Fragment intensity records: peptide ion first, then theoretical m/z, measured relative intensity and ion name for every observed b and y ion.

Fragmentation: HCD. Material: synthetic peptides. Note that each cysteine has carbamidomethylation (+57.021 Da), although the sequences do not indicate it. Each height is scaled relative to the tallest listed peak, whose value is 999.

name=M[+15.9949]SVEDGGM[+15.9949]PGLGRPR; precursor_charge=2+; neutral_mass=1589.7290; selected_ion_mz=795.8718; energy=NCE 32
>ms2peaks
• m/z 175.12 | y 141 | ion y_1
• m/z 235.07 | y 289 | ion b_2
• m/z 272.17 | y 282 | ion y_2
• m/z 334.14 | y 239 | ion b_3
• m/z 376.73 | y 189 | ion y_7(2+)
• m/z 485.29 | y 54 | ion y_4
• m/z 507.27 | y 999 | ion y_10(2+)
• m/z 564.78 | y 140 | ion y_11(2+)
• m/z 578.21 | y 51 | ion b_5
• m/z 678.84 | y 55 | ion y_13(2+)
• m/z 722.35 | y 45 | ion y_14(2+)
• m/z 752.45 | y 267 | ion y_7
• m/z 1013.53 | y 55 | ion y_10
• m/z 1257.60 | y 45 | ion y_12
//

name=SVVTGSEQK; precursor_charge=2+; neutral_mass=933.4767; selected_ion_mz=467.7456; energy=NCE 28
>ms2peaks
• m/z 147.11 | y 483 | ion y_1
• m/z 187.11 | y 585 | ion b_2
• m/z 275.17 | y 71 | ion y_2
• m/z 286.18 | y 109 | ion b_3
• m/z 374.70 | y 77 | ion y_7(2+)
• m/z 491.25 | y 46 | ion y_4
• m/z 548.27 | y 304 | ion y_5
• m/z 649.32 | y 766 | ion y_6
• m/z 748.38 | y 999 | ion y_7
//

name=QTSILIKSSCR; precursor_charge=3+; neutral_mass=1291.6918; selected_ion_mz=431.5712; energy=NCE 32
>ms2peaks
• m/z 175.12 | y 185 | ion y_1
• m/z 230.11 | y 15 | ion b_2
• m/z 255.11 | y 10 | ion y_4(2+)
• m/z 319.16 | y 284 | ion y_5(2+)
• m/z 335.15 | y 27 | ion y_2
• m/z 375.70 | y 153 | ion y_6(2+)
• m/z 422.18 | y 155 | ion y_3
• m/z 488.78 | y 76 | ion y_8(2+)
• m/z 509.21 | y 999 | ion y_4
• m/z 532.30 | y 150 | ion y_9(2+)
• m/z 582.82 | y 42 | ion y_10(2+)
• m/z 637.31 | y 706 | ion y_5
• m/z 750.39 | y 235 | ion y_6
• m/z 863.48 | y 99 | ion y_7
//

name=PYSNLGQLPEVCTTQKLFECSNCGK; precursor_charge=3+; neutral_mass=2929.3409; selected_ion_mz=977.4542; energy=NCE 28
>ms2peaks
• m/z 261.12 | y 189 | ion b_2
• m/z 348.16 | y 121 | ion b_3
• m/z 462.20 | y 138 | ion b_4
• m/z 575.28 | y 195 | ion b_5
• m/z 621.78 | y 47 | ion y_10(2+)
• m/z 725.27 | y 84 | ion y_6
• m/z 760.36 | y 112 | ion b_7
• m/z 854.31 | y 85 | ion y_7
• m/z 866.88 | y 64 | ion y_14(2+)
• m/z 873.45 | y 132 | ion b_8
• m/z 916.41 | y 79 | ion y_15(2+)
• m/z 1001.38 | y 156 | ion y_8
• m/z 1029.46 | y 999 | ion y_17(2+)
• m/z 1086.00 | y 341 | ion y_18(2+)
• m/z 1114.47 | y 170 | ion y_9
• m/z 1150.03 | y 52 | ion y_19(2+)
• m/z 1178.54 | y 714 | ion y_20(2+)
• m/z 1235.08 | y 102 | ion y_21(2+)
• m/z 1292.10 | y 77 | ion y_22(2+)
• m/z 1335.62 | y 268 | ion y_23(2+)
//

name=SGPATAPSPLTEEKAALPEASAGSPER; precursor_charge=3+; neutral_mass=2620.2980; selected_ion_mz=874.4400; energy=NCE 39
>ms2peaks
• m/z 145.06 | y 9 | ion b_2
• m/z 175.12 | y 183 | ion y_1
• m/z 242.11 | y 102 | ion b_3
• m/z 313.15 | y 59 | ion b_4
• m/z 401.21 | y 111 | ion y_3
• m/z 414.20 | y 38 | ion b_5
• m/z 452.21 | y 20 | ion y_9(2+)
• m/z 485.24 | y 20 | ion b_6
• m/z 488.25 | y 47 | ion y_4
• m/z 500.74 | y 32 | ion y_10(2+)
• m/z 545.27 | y 98 | ion y_5
• m/z 557.28 | y 11 | ion y_11(2+)
• m/z 616.30 | y 91 | ion y_6
• m/z 692.36 | y 13 | ion y_14(2+)
• m/z 703.34 | y 122 | ion y_7
• m/z 774.37 | y 278 | ion y_8
• m/z 903.42 | y 90 | ion y_9
• m/z 924.47 | y 37 | ion b_19(2+)
• m/z 1000.47 | y 999 | ion y_10
• m/z 1113.55 | y 193 | ion y_11
• m/z 1184.59 | y 247 | ion y_12
• m/z 1255.63 | y 290 | ion y_13
• m/z 1366.68 | y 10 | ion b_14
• m/z 1383.72 | y 104 | ion y_14
• m/z 1512.77 | y 73 | ion y_15
• m/z 1641.81 | y 40 | ion y_16
//

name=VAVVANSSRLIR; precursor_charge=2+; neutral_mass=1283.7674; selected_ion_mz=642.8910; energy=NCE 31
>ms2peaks
• m/z 171.11 | y 681 | ion b_2
• m/z 175.12 | y 999 | ion y_1
• m/z 270.18 | y 585 | ion b_3
• m/z 288.20 | y 75 | ion y_2
• m/z 369.25 | y 159 | ion b_4
• m/z 401.29 | y 88 | ion y_3
• m/z 440.29 | y 68 | ion b_5
• m/z 442.75 | y 69 | ion b_9(2+)
• m/z 458.77 | y 64 | ion y_8(2+)
• m/z 508.30 | y 101 | ion y_9(2+)
• m/z 557.84 | y 203 | ion y_10(2+)
• m/z 593.36 | y 129 | ion y_11(2+)
• m/z 845.50 | y 72 | ion y_7
• m/z 916.53 | y 122 | ion y_8
• m/z 997.58 | y 108 | ion b_10
• m/z 1015.60 | y 85 | ion y_9
• m/z 1110.66 | y 487 | ion b_11
//

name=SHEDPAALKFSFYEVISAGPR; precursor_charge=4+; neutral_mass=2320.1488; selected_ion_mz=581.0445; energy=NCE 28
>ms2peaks
• m/z 175.12 | y 23 | ion y_1
• m/z 225.10 | y 75 | ion b_2
• m/z 244.13 | y 26 | ion y_5(2+)
• m/z 272.17 | y 27 | ion y_2
• m/z 300.68 | y 63 | ion y_6(2+)
• m/z 329.19 | y 262 | ion y_3
• m/z 354.14 | y 41 | ion b_3
• m/z 354.65 | y 9 | ion b_7(2+)
• m/z 400.23 | y 281 | ion y_4
• m/z 469.17 | y 152 | ion b_4
• m/z 487.26 | y 999 | ion y_5
• m/z 541.59 | y 16 | ion b_14(3+)
• m/z 548.77 | y 19 | ion b_10(2+)
• m/z 566.22 | y 15 | ion b_5
• m/z 592.29 | y 30 | ion b_11(2+)
• m/z 600.35 | y 480 | ion y_6
• m/z 613.31 | y 10 | ion y_11(2+)
• m/z 637.26 | y 66 | ion b_6
• m/z 665.82 | y 151 | ion b_12(2+)
• m/z 686.85 | y 9 | ion y_12(2+)
• m/z 699.41 | y 120 | ion y_7
• m/z 708.29 | y 121 | ion b_7
• m/z 747.36 | y 153 | ion b_13(2+)
• m/z 807.44 | y 10 | ion y_14(2+)
• m/z 811.88 | y 531 | ion b_14(2+)
• m/z 821.38 | y 258 | ion b_8
• m/z 828.46 | y 47 | ion y_8
• m/z 842.96 | y 17 | ion y_15(2+)
• m/z 861.41 | y 263 | ion b_15(2+)
• m/z 949.47 | y 35 | ion b_9
• m/z 1225.62 | y 9 | ion y_11
• m/z 1622.75 | y 8 | ion b_14
//

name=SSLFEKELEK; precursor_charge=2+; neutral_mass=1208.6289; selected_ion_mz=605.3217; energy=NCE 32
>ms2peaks
• m/z 147.11 | y 531 | ion y_1
• m/z 175.07 | y 317 | ion b_2
• m/z 276.16 | y 150 | ion y_2
• m/z 288.16 | y 270 | ion b_3
• m/z 389.24 | y 178 | ion y_3
• m/z 435.22 | y 57 | ion b_4
• m/z 461.75 | y 407 | ion y_7(2+)
• m/z 518.28 | y 799 | ion y_4
• m/z 518.29 | y 799 | ion y_8(2+)
• m/z 561.81 | y 326 | ion y_9(2+)
• m/z 564.27 | y 69 | ion b_5
• m/z 646.38 | y 345 | ion y_5
• m/z 775.42 | y 670 | ion y_6
• m/z 821.40 | y 134 | ion b_7
• m/z 922.49 | y 999 | ion y_7
• m/z 934.49 | y 140 | ion b_8
• m/z 1035.57 | y 257 | ion y_8
• m/z 1063.53 | y 65 | ion b_9
//

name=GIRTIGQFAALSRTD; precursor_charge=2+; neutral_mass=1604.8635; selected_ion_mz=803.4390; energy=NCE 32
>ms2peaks
• m/z 171.11 | y 137 | ion b_2
• m/z 235.09 | y 301 | ion y_2
• m/z 327.21 | y 426 | ion b_3
• m/z 391.19 | y 110 | ion y_3
• m/z 428.26 | y 97 | ion b_4
• m/z 437.25 | y 73 | ion b_8(2+)
• m/z 472.77 | y 156 | ion b_9(2+)
• m/z 478.23 | y 198 | ion y_4
• m/z 508.29 | y 134 | ion b_10(2+)
• m/z 541.35 | y 163 | ion b_5
• m/z 591.31 | y 141 | ion y_5
• m/z 598.37 | y 72 | ion b_6
• m/z 662.35 | y 132 | ion y_6
• m/z 686.40 | y 999 | ion b_13(2+)
• m/z 718.39 | y 106 | ion y_13(2+)
• m/z 726.43 | y 190 | ion b_7
• m/z 733.38 | y 239 | ion y_7
• m/z 736.92 | y 619 | ion b_14(2+)
• m/z 873.49 | y 107 | ion b_8
• m/z 880.45 | y 326 | ion y_8
• m/z 944.53 | y 191 | ion b_9
• m/z 1008.51 | y 124 | ion y_9
• m/z 1015.57 | y 526 | ion b_10
• m/z 1065.53 | y 823 | ion y_10
• m/z 1128.65 | y 231 | ion b_11
• m/z 1178.62 | y 363 | ion y_11
• m/z 1215.68 | y 129 | ion b_12
• m/z 1279.66 | y 565 | ion y_12
//

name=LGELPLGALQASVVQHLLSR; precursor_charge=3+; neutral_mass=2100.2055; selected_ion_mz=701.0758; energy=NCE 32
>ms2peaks
• m/z 171.11 | y 190 | ion b_2
• m/z 175.12 | y 44 | ion y_1
• m/z 262.15 | y 44 | ion y_2
• m/z 300.16 | y 602 | ion b_3
• m/z 313.19 | y 16 | ion y_5(2+)
• m/z 375.24 | y 60 | ion y_3
• m/z 413.24 | y 92 | ion b_4
• m/z 426.76 | y 16 | ion y_7(2+)
• m/z 488.32 | y 48 | ion y_4
• m/z 510.29 | y 12 | ion b_5
• m/z 519.81 | y 12 | ion y_9(2+)
• m/z 619.35 | y 38 | ion y_11(2+)
• m/z 625.38 | y 111 | ion y_5
• m/z 675.90 | y 62 | ion y_12(2+)
• m/z 711.41 | y 46 | ion y_13(2+)
• m/z 739.93 | y 282 | ion y_14(2+)
• m/z 753.44 | y 107 | ion y_6
• m/z 796.47 | y 119 | ion y_15(2+)
• m/z 844.99 | y 999 | ion y_16(2+)
• m/z 852.51 | y 144 | ion y_7
• m/z 901.54 | y 96 | ion y_17(2+)
• m/z 951.57 | y 62 | ion y_8
• m/z 994.57 | y 54 | ion y_19(2+)
• m/z 1038.61 | y 215 | ion y_9
• m/z 1109.64 | y 222 | ion y_10
• m/z 1237.70 | y 151 | ion y_11
• m/z 1350.79 | y 64 | ion y_12
• m/z 1478.84 | y 39 | ion y_14
//

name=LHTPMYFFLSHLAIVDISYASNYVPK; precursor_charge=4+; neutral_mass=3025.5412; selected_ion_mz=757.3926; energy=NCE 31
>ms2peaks
• m/z 147.11 | y 161 | ion y_1
• m/z 244.17 | y 999 | ion y_2
• m/z 251.15 | y 825 | ion b_2
• m/z 343.23 | y 136 | ion y_3
• m/z 352.20 | y 678 | ion b_3
• m/z 445.72 | y 38 | ion b_7(2+)
• m/z 506.30 | y 41 | ion y_4
• m/z 580.29 | y 35 | ion b_5
• m/z 620.34 | y 51 | ion y_5
• m/z 687.84 | y 30 | ion b_11(2+)
• m/z 707.37 | y 407 | ion y_6
• m/z 743.35 | y 33 | ion b_6
• m/z 744.38 | y 99 | ion b_12(2+)
• m/z 778.41 | y 524 | ion y_7
• m/z 779.90 | y 340 | ion b_13(2+)
• m/z 836.44 | y 279 | ion b_14(2+)
• m/z 885.97 | y 136 | ion b_15(2+)
• m/z 890.42 | y 42 | ion b_7
• m/z 941.47 | y 236 | ion y_8
• m/z 943.49 | y 462 | ion b_16(2+)
• m/z 1000.03 | y 83 | ion b_17(2+)
• m/z 1028.50 | y 211 | ion y_9
• m/z 1037.49 | y 38 | ion b_8
• m/z 1043.55 | y 93 | ion b_18(2+)
• m/z 1237.61 | y 44 | ion b_10
• m/z 1256.62 | y 37 | ion y_11
//

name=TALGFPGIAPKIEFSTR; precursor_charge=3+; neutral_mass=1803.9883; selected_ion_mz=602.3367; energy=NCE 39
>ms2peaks
• m/z 173.09 | y 502 | ion b_2
• m/z 175.12 | y 75 | ion y_1
• m/z 276.17 | y 17 | ion y_2
• m/z 286.18 | y 25 | ion b_3
• m/z 343.20 | y 30 | ion b_4
• m/z 363.20 | y 44 | ion y_3
• m/z 440.75 | y 46 | ion y_7(2+)
• m/z 489.27 | y 190 | ion y_8(2+)
• m/z 510.27 | y 168 | ion y_4
• m/z 524.79 | y 110 | ion y_9(2+)
• m/z 581.33 | y 20 | ion y_10(2+)
• m/z 609.85 | y 95 | ion y_11(2+)
• m/z 639.31 | y 182 | ion y_5
• m/z 644.34 | y 4 | ion b_7
• m/z 658.37 | y 482 | ion y_12(2+)
• m/z 731.91 | y 28 | ion y_13(2+)
• m/z 752.39 | y 215 | ion y_6
• m/z 760.42 | y 21 | ion y_14(2+)
• m/z 816.96 | y 8 | ion y_15(2+)
• m/z 880.49 | y 99 | ion y_7
• m/z 977.54 | y 999 | ion y_8
• m/z 1048.58 | y 354 | ion y_9
• m/z 1161.66 | y 49 | ion y_10
• m/z 1218.68 | y 126 | ion y_11
• m/z 1315.74 | y 146 | ion y_12
• m/z 1519.83 | y 5 | ion y_14
//

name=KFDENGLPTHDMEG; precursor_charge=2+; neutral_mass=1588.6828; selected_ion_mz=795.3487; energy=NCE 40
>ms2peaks
• m/z 205.08 | y 102 | ion y_2
• m/z 276.17 | y 370 | ion b_2
• m/z 336.12 | y 181 | ion y_3
• m/z 391.20 | y 457 | ion b_3
• m/z 520.24 | y 142 | ion b_4
• m/z 570.28 | y 66 | ion b_10(2+)
• m/z 588.21 | y 999 | ion y_5
• m/z 627.79 | y 269 | ion b_11(2+)
• m/z 634.28 | y 109 | ion b_5
• m/z 689.26 | y 164 | ion y_6
• m/z 691.30 | y 262 | ion b_6
• m/z 786.31 | y 649 | ion y_7
• m/z 804.39 | y 613 | ion b_7
• m/z 956.41 | y 69 | ion y_9
• m/z 1002.49 | y 207 | ion b_9
//